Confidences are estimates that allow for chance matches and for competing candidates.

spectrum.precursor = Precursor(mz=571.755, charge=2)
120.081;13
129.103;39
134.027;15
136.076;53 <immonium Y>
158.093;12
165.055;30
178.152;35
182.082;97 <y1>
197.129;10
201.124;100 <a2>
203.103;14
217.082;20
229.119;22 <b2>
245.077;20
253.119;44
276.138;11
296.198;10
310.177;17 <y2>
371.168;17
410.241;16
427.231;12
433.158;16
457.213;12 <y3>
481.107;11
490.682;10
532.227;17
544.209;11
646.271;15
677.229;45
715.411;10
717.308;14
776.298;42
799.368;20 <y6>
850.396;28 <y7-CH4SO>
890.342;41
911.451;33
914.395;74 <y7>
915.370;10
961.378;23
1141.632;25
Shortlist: {"DLDNDLM(+15.99)KY": 0.99}
Intensity explained: 40%
Protein match: Intraflagellar transport protein 43 homolog (IFT43, Q96FT9)
Protein's organism: Homo sapiens
Precursor neutral mass: 1141.495 Da

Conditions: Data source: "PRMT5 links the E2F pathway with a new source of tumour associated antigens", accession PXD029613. This sample is of Homo sapiens origin. HLA class I complexes immunoprecipitated with W6/32 antibody, eluted with acetic acid, peptides separated on ProSwift RP-1S into two pooled fractions (even/odd), label-free, Orbitrap Fusion Lumos. Recorded for this sample: strain: HCT116; material: colon cancer cells. The spectra come from peptides that were not subjected to protease digestion. Note that the instrument was Orbitrap Fusion Lumos.